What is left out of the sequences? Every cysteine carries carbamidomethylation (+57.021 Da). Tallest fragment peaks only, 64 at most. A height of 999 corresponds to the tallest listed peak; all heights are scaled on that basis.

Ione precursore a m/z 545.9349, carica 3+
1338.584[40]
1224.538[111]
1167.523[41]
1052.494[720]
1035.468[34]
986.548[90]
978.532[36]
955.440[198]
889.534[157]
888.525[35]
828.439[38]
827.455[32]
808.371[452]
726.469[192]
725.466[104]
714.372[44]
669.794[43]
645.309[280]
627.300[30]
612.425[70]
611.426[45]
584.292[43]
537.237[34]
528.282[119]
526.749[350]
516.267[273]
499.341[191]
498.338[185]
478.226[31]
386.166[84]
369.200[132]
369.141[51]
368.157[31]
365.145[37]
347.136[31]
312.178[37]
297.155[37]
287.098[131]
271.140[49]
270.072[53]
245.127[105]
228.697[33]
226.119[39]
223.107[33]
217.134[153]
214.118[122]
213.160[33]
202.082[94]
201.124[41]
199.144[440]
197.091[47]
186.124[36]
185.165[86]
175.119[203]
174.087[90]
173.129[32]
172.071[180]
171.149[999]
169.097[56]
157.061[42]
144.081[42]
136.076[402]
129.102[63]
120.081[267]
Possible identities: {"VVVNGDPFYEFGHR": "99%"}
Modifications: none | Calculated monoisotopic mass: 1634.7841 Da | Share of listed intensity explained: 72% | Bond coverage: 12 of 13
Peak annotations: 120.081 is imm(F) | 136.076 is imm(Y) | 171.149 is a2 | 172.071 is int. NG | 175.119 is y1 | 186.124 is int. VN-CO | 199.144 is b2 | 214.118 is int. VN | 217.134 is int. PF-CO | 245.127 is int. PF | 271.140 is int. VNG | 287.098 is int. NGD | 312.178 is y2 | 369.200 is y3 | 386.166 is int. VNGD | 478.226 is y7 2+ | 516.267 is y4 | 526.749 is y8 2+ | 537.237 is int. PFYE | 627.300 is y5-H2O | 645.309 is y5 | 669.794 is y11 2+ | 808.371 is y6 | 955.440 is y7 | 1035.468 is y8-NH3 | 1052.494 is y8 | 1167.523 is y9 | 1224.538 is y10 | 1338.584 is y11

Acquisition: Peptides were generated by digestion with trypsin. Fragmentation: HCD; instrument: Q Exactive HF.